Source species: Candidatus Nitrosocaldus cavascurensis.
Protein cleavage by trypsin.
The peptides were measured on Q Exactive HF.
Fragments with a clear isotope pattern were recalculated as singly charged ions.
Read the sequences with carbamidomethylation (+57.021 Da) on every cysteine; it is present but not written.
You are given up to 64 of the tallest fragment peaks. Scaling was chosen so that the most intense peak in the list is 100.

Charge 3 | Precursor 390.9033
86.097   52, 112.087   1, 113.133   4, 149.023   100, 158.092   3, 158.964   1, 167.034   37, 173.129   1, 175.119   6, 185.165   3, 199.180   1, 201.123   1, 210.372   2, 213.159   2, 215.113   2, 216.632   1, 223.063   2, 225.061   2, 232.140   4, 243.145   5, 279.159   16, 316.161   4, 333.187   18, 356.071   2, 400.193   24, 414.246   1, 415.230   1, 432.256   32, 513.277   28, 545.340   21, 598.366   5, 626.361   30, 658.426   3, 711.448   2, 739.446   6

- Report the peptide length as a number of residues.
  The peptide has 10 residues.

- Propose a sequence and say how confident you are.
  RQDILIVTGR - 0.99

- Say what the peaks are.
  - 175.119: y_1
- 232.140: y_2
- 333.187: y_3
- 432.256: y_4
- 216.632: y_4 2+
- 545.340: y_5
- 658.426: y_6
- 400.193: b_3
- 513.277: b_4
- 626.361: b_5
- 739.446: b_6
- 158.092: y_1-NH3
- 215.113: y_2-NH3
- 316.161: y_3-NH3
- 414.246: y_4-H2O
- 415.230: y_4-NH3
- 598.366: a_5
- 711.448: a_6
- 173.129: internal-VT-CO
- 185.165: internal-IV-CO
- 201.123: internal-VT
- 213.159: internal-IV
- 86.097: L/I immonium
- 112.087: R-NH3 immonium

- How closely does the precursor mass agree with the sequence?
  With a calculated m/z of 390.9033, the error comes to 0.0 ppm.

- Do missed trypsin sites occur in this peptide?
  Missed sites: 1, after R1.

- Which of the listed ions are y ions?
  y1, y2, y3, y4, y5 and y6.

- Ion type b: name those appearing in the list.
  b3, b4, b5 and b6.